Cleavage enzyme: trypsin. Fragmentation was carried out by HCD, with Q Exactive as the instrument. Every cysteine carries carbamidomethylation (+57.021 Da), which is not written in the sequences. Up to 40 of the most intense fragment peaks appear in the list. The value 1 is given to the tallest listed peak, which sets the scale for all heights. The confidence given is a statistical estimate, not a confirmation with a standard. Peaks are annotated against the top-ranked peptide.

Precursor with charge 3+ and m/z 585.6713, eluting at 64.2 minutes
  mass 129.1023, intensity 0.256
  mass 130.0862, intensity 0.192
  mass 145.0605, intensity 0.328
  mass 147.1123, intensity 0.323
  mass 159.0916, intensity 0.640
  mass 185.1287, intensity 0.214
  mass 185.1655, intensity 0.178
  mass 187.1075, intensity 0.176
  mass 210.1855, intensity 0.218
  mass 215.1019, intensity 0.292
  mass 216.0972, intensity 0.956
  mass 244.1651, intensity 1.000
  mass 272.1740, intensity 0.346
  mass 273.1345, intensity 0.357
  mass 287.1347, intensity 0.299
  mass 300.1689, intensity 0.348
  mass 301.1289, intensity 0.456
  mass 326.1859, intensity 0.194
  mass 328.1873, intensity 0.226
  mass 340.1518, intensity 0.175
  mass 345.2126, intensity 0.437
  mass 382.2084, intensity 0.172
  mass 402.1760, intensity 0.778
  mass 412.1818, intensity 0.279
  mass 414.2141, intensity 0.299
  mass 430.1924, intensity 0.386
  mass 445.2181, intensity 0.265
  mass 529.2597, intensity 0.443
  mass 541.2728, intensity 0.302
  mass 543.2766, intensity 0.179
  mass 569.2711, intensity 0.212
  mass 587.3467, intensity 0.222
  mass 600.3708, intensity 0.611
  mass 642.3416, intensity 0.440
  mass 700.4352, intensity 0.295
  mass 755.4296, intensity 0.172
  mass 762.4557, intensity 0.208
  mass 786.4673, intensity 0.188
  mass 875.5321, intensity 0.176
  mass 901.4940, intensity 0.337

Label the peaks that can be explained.
y1+ +K at 147.1123 | y2+ +P at 244.1651 | y3+ +T at 345.2126 | y6+ +AAL at 600.3708 | y8+ +SV at 786.4673 | y9+ +D at 901.4940 | b2+ +SG at 145.0605 | b3+ +A at 216.0972 | b5+ +VD at 430.1924 | b6+ +V at 529.2597 | b7+ +I at 642.3416 | b8+ +I at 755.4296 | y1-H2O+ at 129.1023 | y1-NH3+ at 130.0862 | y3-NH3+ at 328.1873 | b5-H2O+ at 412.1818 | int(AL) at 185.1287 | int(SV) at 187.1075 | int(VD) at 215.1019

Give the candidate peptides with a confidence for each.
  SGAVDVIIVDSVAALTPK (very strong)

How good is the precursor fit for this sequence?
m/z calculated: 585.6681. Resulting error: +5.4 ppm.